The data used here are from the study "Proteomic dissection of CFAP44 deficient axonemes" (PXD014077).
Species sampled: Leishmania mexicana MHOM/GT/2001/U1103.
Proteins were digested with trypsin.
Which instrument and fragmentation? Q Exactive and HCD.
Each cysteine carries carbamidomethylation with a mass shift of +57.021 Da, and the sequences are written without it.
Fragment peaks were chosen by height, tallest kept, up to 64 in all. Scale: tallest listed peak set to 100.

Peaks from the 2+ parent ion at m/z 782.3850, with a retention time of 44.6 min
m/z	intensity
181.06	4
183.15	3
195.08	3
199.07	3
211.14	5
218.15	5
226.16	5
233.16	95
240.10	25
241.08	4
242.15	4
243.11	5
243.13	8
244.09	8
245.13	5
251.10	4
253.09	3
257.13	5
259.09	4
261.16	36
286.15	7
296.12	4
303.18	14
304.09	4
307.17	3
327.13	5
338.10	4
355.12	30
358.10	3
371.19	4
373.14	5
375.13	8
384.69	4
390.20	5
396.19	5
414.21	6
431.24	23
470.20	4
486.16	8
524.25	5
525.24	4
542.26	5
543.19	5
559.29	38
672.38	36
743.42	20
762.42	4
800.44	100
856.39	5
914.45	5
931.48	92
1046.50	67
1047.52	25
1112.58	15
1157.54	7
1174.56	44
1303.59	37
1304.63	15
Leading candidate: FLEQDMGALQQQR - 99%
Modifications: none; Calculated monoisotopic mass: 1562.7511 Da; Bond coverage: 10 of 12; From protein: Uncharacterized protein (LMXM_08_29_1000, E9ALX2); Species: Leishmania mexicana; Neutral mass: 1562.755 Da; Order not shown by the fragments: F1-L2, Q12-R13
Annotated peaks: 800.44 -> y7, 233.16 -> a2, 931.48 -> y8, 1046.50 -> y9, 1174.56 -> y10, 559.29 -> y4, 1303.59 -> y11, 261.16 -> b2, 672.38 -> y5, 355.12 -> int. EQD-H2O, 431.24 -> y3, 743.42 -> y6, 303.18 -> y2, 243.13 -> int. LE, 375.13 -> int. QDM, 244.09 -> int. QD, 286.15 -> y2-NH3, 1157.54 -> y10-NH3, 414.21 -> y3-NH3, 542.26 -> y4-NH3, 914.45 -> y8-NH3, 390.20 -> b3, 373.14 -> int. EQD, 257.13 -> int. QQ, 242.15 -> int. LQ, 371.19 -> int. LEQ, 304.09 -> int. DMG